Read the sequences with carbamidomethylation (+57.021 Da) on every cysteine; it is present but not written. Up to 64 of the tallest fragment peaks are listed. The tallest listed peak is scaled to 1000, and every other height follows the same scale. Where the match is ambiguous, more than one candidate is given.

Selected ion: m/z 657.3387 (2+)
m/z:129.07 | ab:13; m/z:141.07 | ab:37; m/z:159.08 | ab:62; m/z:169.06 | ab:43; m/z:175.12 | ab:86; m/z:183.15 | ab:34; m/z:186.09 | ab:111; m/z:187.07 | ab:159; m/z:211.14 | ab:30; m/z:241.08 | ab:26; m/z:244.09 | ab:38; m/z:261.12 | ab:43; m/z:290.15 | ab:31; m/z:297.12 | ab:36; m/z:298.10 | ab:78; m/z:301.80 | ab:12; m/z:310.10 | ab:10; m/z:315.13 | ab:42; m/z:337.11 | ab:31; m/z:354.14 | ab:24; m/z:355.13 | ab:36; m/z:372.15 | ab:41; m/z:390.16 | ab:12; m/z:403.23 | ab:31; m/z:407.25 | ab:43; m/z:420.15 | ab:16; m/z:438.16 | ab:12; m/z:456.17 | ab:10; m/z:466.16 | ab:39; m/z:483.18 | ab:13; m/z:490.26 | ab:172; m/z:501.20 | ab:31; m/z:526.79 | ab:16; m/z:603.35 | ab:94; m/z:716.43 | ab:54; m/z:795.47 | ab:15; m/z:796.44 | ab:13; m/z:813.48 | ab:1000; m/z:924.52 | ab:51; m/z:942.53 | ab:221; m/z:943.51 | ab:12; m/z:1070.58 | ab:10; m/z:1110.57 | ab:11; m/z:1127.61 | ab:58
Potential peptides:
  GEGQEPLLSIDR, high
Modifications: none
Molecular formula: C55H92N16O21
Calculated mass: 1312.6623 Da
Intensity explained: 88%
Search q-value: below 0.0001
From protein: U-box domain-containing protein (SMACR_04077, A0A8S8ZK50)
Location: 172-183
Protein's organism: Sordaria macrospora
Order not shown by the fragments: G1-E2
Interpreted peaks: 159.08: a2, 169.06: b2-H2O, 175.12: y1, 183.15: PL-CO internal, 186.09: GQ internal, 187.07: b2, 211.14: PL internal, 244.09: b3, 290.15: y2, 297.12: EGQ-H2O internal, 315.13: EGQ internal, 354.14: b4-H2O, 355.13: b4-NH3, 372.15: b4, 403.23: y3, 407.25: y7++, 483.18: b5-H2O, 490.26: y4, 501.20: b5, 526.79: y9-H2O++, 603.35: y5, 716.43: y6, 795.47: y7-H2O, 813.48: y7, 924.52: y8-H2O, 942.53: y8, 1070.58: y9, 1110.57: y10-NH3, 1127.61: y10

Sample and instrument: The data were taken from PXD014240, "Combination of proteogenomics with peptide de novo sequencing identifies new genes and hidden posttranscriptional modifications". Organism(s): Sordaria macrospora. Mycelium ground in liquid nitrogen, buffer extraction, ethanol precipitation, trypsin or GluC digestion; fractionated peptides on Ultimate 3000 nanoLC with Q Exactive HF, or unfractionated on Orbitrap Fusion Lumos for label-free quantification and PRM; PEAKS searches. Conditions of this sample: strain: R19027 (wild type); genotype: wild type; genome: PRJNA391581; material: mycelium; time: 7 days; medium: BMM liquid medium; method: trypsin digestion, pH 8. The digestion used trypsin.